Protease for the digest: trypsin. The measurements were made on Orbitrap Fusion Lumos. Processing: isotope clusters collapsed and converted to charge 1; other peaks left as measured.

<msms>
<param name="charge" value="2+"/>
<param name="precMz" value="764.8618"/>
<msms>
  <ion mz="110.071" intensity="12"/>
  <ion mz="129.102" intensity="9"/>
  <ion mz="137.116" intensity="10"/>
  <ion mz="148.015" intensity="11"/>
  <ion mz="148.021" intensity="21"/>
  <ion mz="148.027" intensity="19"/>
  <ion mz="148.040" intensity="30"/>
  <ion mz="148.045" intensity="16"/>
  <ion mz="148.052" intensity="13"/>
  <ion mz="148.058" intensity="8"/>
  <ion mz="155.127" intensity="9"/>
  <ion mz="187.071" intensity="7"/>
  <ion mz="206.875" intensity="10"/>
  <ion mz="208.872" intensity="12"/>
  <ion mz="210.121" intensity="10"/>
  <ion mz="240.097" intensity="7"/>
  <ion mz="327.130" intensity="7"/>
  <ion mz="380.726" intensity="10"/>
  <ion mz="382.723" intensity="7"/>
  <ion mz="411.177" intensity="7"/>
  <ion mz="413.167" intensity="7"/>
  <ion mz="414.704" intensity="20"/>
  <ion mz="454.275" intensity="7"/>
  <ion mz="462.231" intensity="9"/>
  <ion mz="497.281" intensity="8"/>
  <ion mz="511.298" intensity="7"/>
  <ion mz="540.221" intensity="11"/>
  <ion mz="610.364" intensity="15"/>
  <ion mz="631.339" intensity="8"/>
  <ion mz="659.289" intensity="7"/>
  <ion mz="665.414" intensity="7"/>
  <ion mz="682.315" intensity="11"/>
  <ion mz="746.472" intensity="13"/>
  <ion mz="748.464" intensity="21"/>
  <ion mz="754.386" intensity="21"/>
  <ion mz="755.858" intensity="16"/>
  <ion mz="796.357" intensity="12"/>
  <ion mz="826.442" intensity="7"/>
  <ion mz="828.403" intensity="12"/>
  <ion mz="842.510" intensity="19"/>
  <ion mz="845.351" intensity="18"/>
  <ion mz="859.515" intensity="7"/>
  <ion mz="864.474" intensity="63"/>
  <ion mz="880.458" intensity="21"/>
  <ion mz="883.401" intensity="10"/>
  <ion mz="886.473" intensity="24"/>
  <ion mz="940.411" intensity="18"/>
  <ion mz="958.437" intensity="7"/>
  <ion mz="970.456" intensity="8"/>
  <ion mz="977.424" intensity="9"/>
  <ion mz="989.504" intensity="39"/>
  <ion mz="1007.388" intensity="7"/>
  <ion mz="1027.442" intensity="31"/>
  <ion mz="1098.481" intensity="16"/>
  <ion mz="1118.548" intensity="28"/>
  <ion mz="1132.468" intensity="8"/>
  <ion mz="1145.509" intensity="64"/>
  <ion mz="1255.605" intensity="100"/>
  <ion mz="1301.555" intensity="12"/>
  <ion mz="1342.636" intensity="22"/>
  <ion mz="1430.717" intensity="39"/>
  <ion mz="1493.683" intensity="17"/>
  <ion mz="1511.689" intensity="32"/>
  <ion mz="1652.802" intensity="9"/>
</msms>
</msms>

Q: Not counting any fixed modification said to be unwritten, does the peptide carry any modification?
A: Yes. Modification entry: a heavy SILAC label on K12.

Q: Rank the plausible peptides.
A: WSHEYQEATIEK[Label:13C(6)15N(2)] [confident]

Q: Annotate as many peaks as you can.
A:
1255.605  y10
989.504  y8
1118.548  y9
1342.636  y11
755.858  precursor-H2O^2+
110.071  immonium H
540.221  b4
137.116  y1-H2O
155.127  y1
1132.468  b9
826.442  y7
411.177  b3

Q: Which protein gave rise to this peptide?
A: NAD(+) hydrolase SARM1 (SARM1, Q6SZW1), residues 683 to 694.